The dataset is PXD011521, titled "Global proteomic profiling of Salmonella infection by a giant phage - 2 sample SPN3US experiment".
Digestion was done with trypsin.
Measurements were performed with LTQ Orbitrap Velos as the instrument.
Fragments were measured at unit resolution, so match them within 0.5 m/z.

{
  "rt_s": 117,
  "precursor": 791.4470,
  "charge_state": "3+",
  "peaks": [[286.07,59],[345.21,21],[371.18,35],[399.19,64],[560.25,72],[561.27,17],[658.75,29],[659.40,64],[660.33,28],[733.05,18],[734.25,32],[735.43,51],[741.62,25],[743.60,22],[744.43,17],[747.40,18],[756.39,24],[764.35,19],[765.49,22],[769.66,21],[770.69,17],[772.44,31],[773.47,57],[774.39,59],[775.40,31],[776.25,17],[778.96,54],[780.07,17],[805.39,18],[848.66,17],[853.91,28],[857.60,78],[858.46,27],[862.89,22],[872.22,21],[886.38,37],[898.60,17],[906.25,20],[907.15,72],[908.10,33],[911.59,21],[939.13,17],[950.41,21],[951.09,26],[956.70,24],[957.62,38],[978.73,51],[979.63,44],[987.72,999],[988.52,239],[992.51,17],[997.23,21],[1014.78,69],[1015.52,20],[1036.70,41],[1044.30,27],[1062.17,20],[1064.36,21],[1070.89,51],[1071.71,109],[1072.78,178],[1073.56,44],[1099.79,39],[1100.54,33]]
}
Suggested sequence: DIGLPGIADAHIVLTNLVSQIGR - 99%
PTMs: none
Calculated monoisotopic mass: 2371.3223 Da
Error: -1.3 ppm
Share of listed intensity explained: 51%
Bonds covered: 9 of 22
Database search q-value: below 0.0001
Neutral mass: 2371.319 Da
Fragment annotation: 987.72 is y19++ | 1072.78 is y21++ | 857.60 is b17++ | 560.25 is y5 | 907.15 is b18++ | 399.19 is b4 | 659.40 is y6 | 286.07 is b3 | 886.38 is y8 | 371.18 is a4 | 772.44 is y7 | 660.33 is y6 isotope | 853.91 is y16++ | 345.21 is y3 | 561.27 is y5 isotope